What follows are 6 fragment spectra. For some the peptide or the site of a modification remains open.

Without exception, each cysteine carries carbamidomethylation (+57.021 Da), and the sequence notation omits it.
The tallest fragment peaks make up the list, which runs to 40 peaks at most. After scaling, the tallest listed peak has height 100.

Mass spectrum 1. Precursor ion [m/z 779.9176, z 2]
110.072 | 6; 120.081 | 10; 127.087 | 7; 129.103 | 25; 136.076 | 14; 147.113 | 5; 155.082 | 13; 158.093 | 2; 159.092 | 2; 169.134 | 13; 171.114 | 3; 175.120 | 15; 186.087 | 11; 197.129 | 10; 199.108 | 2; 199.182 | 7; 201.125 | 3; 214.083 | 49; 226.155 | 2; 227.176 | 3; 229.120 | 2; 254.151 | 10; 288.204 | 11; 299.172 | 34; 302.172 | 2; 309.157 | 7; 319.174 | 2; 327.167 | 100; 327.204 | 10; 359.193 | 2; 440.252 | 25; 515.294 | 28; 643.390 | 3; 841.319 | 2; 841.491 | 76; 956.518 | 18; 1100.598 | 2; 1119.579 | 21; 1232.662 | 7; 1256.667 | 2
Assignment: [+27.9949]-NALLYDPTKPVGSR [good]
PTMs: formylation on the N-terminus
Formula: C69H111N19O22
Precursor mass error: +3.6 ppm
Matched intensity: 83%
Bond coverage: 9 of 13
Organism: Sordaria macrospora
Marked peaks: {"y1": 175.12, "y3": 319.17, "y5": 515.29, "y6": 643.39, "y8": 841.49, "y9": 956.52, "y10": 1119.58, "y11": 1232.66, "b2": 214.08, "b3": 327.17, "b4": 440.25, "y1-NH3": 158.09, "b3-H2O": 309.16, "a2": 186.09, "a3": 299.17, "PV-CO internal": 169.13, "PT-CO internal": 171.11, "PV internal": 197.13, "PT internal": 199.11, "LL-CO internal": 199.18, "KP internal": 226.16, "LL internal": 227.18, "PVG internal": 254.15, "PTK internal": 327.20, "immonium Y": 136.08}

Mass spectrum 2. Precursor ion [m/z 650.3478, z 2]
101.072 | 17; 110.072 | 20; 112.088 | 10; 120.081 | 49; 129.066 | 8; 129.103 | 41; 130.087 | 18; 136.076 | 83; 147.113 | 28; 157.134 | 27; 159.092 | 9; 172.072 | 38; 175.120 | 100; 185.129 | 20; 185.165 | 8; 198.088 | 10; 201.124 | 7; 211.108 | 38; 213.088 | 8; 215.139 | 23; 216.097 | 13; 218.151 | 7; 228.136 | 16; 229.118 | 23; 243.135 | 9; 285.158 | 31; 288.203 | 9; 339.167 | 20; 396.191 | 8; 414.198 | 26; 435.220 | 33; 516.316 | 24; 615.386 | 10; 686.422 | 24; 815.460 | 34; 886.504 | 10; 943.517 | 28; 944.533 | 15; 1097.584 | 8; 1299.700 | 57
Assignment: [+27.9949]-ISQGAEAVEVLR [fair]; else IS[+27.9949]QGAEAVEVLR [speculative]
Localization is not certain.
Organism: Sordaria macrospora
Marked peaks, assuming the first: {"y1": 175.12, "y2": 288.20, "y4": 516.32, "y5": 615.39, "y6": 686.42, "y7": 815.46, "y8": 886.50, "y9": 943.52, "b2": 229.12, "b4": 414.20, "b2-H2O": 211.11, "b3-H2O": 339.17, "b4-H2O": 396.19, "a2": 201.12, "p": 1299.70, "immonium Q": 101.07, "immonium R-NH3": 112.09}

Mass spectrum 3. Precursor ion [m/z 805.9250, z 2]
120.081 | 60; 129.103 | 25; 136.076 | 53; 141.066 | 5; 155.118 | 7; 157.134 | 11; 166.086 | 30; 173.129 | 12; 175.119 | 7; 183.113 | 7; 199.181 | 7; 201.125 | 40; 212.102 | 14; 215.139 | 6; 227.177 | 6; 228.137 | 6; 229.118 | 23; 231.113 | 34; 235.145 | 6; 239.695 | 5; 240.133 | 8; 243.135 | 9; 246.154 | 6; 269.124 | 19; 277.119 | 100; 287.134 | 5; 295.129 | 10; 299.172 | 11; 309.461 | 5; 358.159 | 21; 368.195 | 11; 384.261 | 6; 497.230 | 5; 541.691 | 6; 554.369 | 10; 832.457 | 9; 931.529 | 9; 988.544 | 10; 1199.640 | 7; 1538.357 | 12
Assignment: KAALAVDYVGAGTVEF [good]
PTMs: none
Formula: C74H115N17O23
Precursor mass error: +0.2 ppm
Matched intensity: 62%
Bond coverage: 7 of 15
Organism: Sordaria macrospora
Marked peaks: {"y1": 166.09, "y2": 295.13, "b4": 384.26, "b6": 554.37, "b8": 832.46, "b9": 931.53, "b10": 988.54, "y2-H2O": 277.12, "b2-NH3": 183.11, "b13-H2O": 1199.64, "TV-CO internal": 173.13, "TV internal": 201.13, "VGA internal": 228.14, "VE internal": 229.12, "GAGT internal": 287.13, "immonium F": 120.08, "immonium Y": 136.08}

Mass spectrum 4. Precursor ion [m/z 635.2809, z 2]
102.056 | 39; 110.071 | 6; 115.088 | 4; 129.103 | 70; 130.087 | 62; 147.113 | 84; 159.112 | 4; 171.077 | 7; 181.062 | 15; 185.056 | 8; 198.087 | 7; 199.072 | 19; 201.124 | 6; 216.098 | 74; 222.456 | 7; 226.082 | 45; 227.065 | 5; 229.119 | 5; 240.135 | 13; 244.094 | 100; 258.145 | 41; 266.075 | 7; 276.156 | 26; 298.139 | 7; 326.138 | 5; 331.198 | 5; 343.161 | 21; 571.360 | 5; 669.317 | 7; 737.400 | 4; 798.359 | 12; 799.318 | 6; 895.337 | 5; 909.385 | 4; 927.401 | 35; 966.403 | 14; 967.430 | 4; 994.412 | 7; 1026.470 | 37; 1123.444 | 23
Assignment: NEVEEGQSVEK + a sodium ion in place of a proton (+21.982 Da) (site open) [good]
Organism: Sordaria macrospora
Marked peaks: {"y1": 147.11, "y2": 276.16, "y7": 798.36, "y8": 927.40, "y9": 1026.47, "b2": 244.09, "b3": 343.16, "b8": 895.34, "b9": 994.41, "b10": 1123.44, "y1-H2O": 129.10, "y1-NH3": 130.09, "y2-H2O": 258.15, "y8-H2O": 909.39, "b2-H2O": 226.08, "b2-NH3": 227.07, "b3-NH3": 326.14, "a2": 216.10, "EV-CO internal": 201.12, "EV internal": 229.12, "immonium E": 102.06}

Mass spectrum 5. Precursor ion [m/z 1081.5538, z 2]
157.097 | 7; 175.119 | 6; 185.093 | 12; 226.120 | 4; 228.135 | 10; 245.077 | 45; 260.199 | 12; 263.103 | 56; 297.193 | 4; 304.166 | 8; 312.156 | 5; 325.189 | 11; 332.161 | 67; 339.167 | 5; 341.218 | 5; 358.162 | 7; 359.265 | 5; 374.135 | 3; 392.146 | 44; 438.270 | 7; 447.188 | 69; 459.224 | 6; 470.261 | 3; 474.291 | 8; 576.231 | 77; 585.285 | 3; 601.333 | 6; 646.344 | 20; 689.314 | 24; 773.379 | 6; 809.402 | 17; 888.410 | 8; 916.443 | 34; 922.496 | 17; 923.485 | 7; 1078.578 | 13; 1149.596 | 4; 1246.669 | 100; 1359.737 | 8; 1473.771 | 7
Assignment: [+27.9949]-GVFDELNLPAGVLYGDDVLK [good]
PTMs: formylation on the N-terminus
Formula: C99H152N22O32
Precursor mass error: -0.6 ppm
Matched intensity: 92%
Bond coverage: 14 of 19
Organism: Sordaria macrospora
Marked peaks: {"y2": 260.20, "y3": 359.27, "y4": 474.29, "y6": 646.34, "y7": 809.40, "y8": 922.50, "y10": 1078.58, "y12": 1246.67, "y13": 1359.74, "b2": 185.09, "b3": 332.16, "b4": 447.19, "b5": 576.23, "b6": 689.31, "b8": 916.44, "a2": 157.10, "a3": 304.17, "PAG internal": 226.12, "LN internal": 228.14, "DE internal": 245.08, "FD internal": 263.10, "NLP internal": 325.19, "LNL internal": 341.22, "DEL internal": 358.16, "FDE-H2O internal": 374.14, "FDE internal": 392.15, "LNLP internal": 438.27, "ELNL internal": 470.26, "PAGVLY internal": 601.33}

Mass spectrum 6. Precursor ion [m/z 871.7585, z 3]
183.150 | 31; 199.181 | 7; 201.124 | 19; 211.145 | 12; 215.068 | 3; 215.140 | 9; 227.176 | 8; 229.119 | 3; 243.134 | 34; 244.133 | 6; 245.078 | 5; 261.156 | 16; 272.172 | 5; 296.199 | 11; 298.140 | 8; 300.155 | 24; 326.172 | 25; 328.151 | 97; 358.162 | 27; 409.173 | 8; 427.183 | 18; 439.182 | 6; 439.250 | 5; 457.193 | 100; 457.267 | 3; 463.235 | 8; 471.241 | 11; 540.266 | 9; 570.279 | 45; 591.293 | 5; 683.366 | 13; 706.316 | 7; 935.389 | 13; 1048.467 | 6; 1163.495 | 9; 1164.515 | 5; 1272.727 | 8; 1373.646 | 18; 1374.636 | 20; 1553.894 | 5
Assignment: [+27.9949]-DALEIIEDISLPIDINDDQAMNK [good]
PTMs: formylation on the N-terminus
Formula: C111H181N27O43S
Precursor mass error: +0.4 ppm
Matched intensity: 83%
Bond coverage: 13 of 22
Organism: Sordaria macrospora
Marked peaks: {"y2": 261.16, "y4": 463.24, "y5": 591.29, "y6": 706.32, "y8": 935.39, "y9": 1048.47, "y10": 1163.50, "y12": 1373.65, "b2": 215.07, "b3": 328.15, "b4": 457.19, "b5": 570.28, "b6": 683.37, "y2-NH3": 244.13, "b4-H2O": 439.18, "a3": 300.16, "LP-CO internal": 183.15, "II-CO internal": 199.18, "IS internal": 201.12, "LP internal": 211.15, "LE-CO internal": 215.14, "II internal": 227.18, "DI internal": 229.12, "LE internal": 243.13, "ED internal": 245.08, "PID internal": 326.17, "IED internal": 358.16}

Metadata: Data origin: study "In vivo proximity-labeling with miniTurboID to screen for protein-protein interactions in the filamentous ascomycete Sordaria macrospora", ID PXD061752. The sample is from Sordaria macrospora. Proximity labeling (BioID) with a smaller miniTurboID biotin ligase was tested in the filamentous fungus Sordaria macrospora, using the STRIPAK interactor SCI1 as bait. Strains expressing SCI1-TurboID, SCI1-miniTurboID (complementing a sci1 deletion) or free TurboID (control) were grown in three biological replicates, and biotinylated proteins were enriched and identified by label-free LC-MS. Mycelium grown 3 days in BMM, biotin pulse; lysis, Strep-Tactin affinity capture of biotinylated proteins, SDS-PAGE, in-gel trypsin digestion, C18 StageTips; nanoLC C18 on Q Exactive HF, data-dependent top10 HCD; MaxQuant LFQ. Enzymatic digestion was performed using trypsin. Recorded on Q Exactive HF. Fragment peaks have been charge-reduced to 1+ wherever their charge could be determined.